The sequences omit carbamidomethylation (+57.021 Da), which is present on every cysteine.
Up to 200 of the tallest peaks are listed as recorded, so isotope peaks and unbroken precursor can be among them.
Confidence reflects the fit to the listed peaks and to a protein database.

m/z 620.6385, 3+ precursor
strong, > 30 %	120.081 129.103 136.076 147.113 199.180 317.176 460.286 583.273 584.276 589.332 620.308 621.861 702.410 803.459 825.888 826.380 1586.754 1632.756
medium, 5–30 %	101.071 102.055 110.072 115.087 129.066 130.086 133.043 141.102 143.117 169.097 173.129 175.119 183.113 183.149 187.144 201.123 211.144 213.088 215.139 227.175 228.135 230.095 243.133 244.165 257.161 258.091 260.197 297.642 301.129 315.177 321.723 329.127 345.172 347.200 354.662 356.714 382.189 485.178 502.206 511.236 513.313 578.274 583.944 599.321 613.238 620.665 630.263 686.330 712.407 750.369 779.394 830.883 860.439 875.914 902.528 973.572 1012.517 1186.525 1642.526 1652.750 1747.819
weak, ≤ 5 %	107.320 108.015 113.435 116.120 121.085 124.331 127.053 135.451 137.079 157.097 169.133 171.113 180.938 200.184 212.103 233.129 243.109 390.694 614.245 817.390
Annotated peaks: 101.071: imm. Q | 102.055: imm. E | 127.053: b2-H2O | 133.043: imm. C(cam) | 175.119: y1 | 301.129: internal GGW | 329.127: internal PCA | 347.200: y3 | 460.286: y4 | 485.178: b5-NH3 | 502.206: b5 | 589.332: y5 | 613.238: b6-NH3 | 614.245: b6-NH3+i | 630.263: b6 | 702.410: y6 | 803.459: y7 | 902.528: y8 | 973.572: y9
Best hit: SGGWNQPCAVTLELTAR, probability 0.99
Mods: only the fixed ones
Molecular formula: C79H126N24O26S
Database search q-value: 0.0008
Order taken from the database: S1-N5, P7-C8, T15-A16

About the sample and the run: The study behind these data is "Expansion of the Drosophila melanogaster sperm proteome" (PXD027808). Material from Drosophila melanogaster was analysed. The proteins were cleaved with trypsin. What were the spectra measured on? Q Exactive.